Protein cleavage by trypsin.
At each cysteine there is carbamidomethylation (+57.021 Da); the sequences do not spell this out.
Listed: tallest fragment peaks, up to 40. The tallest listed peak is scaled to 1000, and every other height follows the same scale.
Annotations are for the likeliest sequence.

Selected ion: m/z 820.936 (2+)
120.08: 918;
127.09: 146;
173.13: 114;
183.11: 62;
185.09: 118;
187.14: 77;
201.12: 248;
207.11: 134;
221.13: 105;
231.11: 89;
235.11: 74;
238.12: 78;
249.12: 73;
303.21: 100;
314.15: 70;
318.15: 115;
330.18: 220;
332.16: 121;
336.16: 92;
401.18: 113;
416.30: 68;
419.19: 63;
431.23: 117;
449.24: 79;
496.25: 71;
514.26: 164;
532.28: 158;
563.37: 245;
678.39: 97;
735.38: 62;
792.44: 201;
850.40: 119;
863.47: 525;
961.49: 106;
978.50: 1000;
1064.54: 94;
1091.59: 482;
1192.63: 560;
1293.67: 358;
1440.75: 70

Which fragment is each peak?
imm. F at 120.08; a2 at 173.13; b2-H2O at 183.11; b2 at 201.12; internal-SF-CO at 207.11; internal-FT-CO at 221.13; internal-FT-H2O at 231.11; internal-SF at 235.11; internal-FT at 249.12; y2 at 303.21; internal-SFT-H2O at 318.15; b3-H2O at 330.18; internal-SFT at 336.16; y3 at 416.30; b4-H2O at 431.23; b4 at 449.24; b5-H2O at 532.28; y4 at 563.37; y5 at 678.39; y6 at 792.44; y7 at 863.47; y8 at 978.50; y9 at 1091.59; y10 at 1192.63; y11 at 1293.67; y12 at 1440.75

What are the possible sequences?
LSFTTIDANDFLRK [99%]